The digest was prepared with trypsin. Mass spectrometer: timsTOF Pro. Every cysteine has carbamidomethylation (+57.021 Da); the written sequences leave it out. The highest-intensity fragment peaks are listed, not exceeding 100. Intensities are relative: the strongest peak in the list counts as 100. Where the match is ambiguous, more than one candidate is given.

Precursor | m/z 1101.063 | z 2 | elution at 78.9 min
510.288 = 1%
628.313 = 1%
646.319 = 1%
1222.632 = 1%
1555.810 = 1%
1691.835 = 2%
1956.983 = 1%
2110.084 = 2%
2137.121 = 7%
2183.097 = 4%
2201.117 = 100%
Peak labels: 510.288 = y4, 1222.632 = y10, 1555.810 = y13 +PHV, 646.319 = b7, 1691.835 = b16, 628.313 = b7-H2O, 2201.117 = prec
Call: M(ox)VGGTLAPHVPWQAMVYLSK
Confidence: low, 60%
Observed mass: 2200.111 Da